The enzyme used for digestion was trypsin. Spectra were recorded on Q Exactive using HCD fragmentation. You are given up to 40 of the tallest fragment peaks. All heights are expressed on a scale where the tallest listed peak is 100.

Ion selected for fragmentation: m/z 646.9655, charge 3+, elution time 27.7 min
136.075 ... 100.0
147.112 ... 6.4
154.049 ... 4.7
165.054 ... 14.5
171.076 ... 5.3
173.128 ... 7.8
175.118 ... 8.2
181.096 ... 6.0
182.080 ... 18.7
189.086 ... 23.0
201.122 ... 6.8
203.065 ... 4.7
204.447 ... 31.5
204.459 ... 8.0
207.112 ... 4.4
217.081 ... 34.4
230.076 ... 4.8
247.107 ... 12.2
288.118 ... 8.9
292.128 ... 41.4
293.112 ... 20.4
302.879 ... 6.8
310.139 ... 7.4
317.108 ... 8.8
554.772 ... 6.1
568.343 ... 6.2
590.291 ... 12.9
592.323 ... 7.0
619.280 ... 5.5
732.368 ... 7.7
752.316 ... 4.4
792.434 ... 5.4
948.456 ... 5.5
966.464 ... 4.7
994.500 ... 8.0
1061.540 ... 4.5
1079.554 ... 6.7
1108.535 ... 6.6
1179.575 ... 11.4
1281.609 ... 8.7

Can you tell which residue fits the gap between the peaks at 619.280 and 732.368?
The gap equals 113.088 and corresponds to leucine or isoleucine (L/I), which has a residue mass of 113.084.

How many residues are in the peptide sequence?
Residues: 17.

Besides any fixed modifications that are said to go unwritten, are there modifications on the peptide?
No reportable modification.

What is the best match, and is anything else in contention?
SEAPPHIFSISDNAYQY
Confidence: 99%

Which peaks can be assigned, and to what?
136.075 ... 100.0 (imm. Y)
147.112 ... 6.4 (none)
154.049 ... 4.7 (none)
165.054 ... 14.5 (none)
171.076 ... 5.3 (none)
173.128 ... 7.8 (internal-SI-28)
175.118 ... 8.2 (none)
181.096 ... 6.0 (none)
182.080 ... 18.7 (y(1))
189.086 ... 23.0 (a(2))
201.122 ... 6.8 (internal-SI)
203.065 ... 4.7 (internal-SD)
204.447 ... 31.5 (none)
204.459 ... 8.0 (none)
207.112 ... 4.4 (none)
217.081 ... 34.4 (b(2))
230.076 ... 4.8 (internal-DN)
247.107 ... 12.2 (none)
288.118 ... 8.9 (b(3))
292.128 ... 41.4 (y(2)-18)
293.112 ... 20.4 (y(2)-17)
302.879 ... 6.8 (none)
310.139 ... 7.4 (y(2))
317.108 ... 8.8 (internal-SDN)
554.772 ... 6.1 (none)
568.343 ... 6.2 (none)
590.291 ... 12.9 (none)
592.323 ... 7.0 (internal-PPHIF)
619.280 ... 5.5 (b(6))
732.368 ... 7.7 (b(7))
752.316 ... 4.4 (none)
792.434 ... 5.4 (none)
948.456 ... 5.5 (b(9)-18)
966.464 ... 4.7 (b(9))
994.500 ... 8.0 (none)
1061.540 ... 4.5 (b(10)-18)
1079.554 ... 6.7 (b(10))
1108.535 ... 6.6 (none)
1179.575 ... 11.4 (none)
1281.609 ... 8.7 (b(12))